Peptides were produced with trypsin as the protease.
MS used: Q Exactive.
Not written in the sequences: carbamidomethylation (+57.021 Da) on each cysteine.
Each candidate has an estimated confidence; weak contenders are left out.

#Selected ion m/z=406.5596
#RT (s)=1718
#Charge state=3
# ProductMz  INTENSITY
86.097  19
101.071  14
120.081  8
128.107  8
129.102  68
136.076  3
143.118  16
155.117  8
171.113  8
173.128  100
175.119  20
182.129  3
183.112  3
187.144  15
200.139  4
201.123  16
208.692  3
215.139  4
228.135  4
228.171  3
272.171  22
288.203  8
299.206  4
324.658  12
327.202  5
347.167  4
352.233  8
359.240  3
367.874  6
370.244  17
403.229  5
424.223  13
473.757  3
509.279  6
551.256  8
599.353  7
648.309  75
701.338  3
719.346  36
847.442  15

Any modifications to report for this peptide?
None to report.

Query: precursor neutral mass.
Taking the proton mass 1.00728 off the m/z and then multiplying by 3 gives 1216.657 Da.

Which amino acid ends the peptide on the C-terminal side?
Arginine (R).

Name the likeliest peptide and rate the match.
TVAVKAPGFGDR (99%)

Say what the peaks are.
- 120.081: imm. F
- 143.118: int VA-CO
- 171.113: int VA
- 173.128: a2
- 175.119: y1
- 183.112: b2-H2O
- 200.139: int KA
- 201.123: b2
- 228.171: int VK
- 299.206: int AVK
- 324.658: y6 2+
- 347.167: y3
- 370.244: int AVKA
- 424.223: y8 2+
- 473.757: y9 2+
- 509.279: y10 2+
- 551.256: y5
- 648.309: y6
- 701.338: y7-H2O
- 719.346: y7
- 847.442: y8

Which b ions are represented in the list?
b2.

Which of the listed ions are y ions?
y1, y3, y5, y6, y7, y8, y9 and y10.

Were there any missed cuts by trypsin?
The enzyme failed to cut after K5, giving a count of 1.

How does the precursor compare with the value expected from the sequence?
Calculation gives m/z 406.5594, hence an error of +0.5 ppm.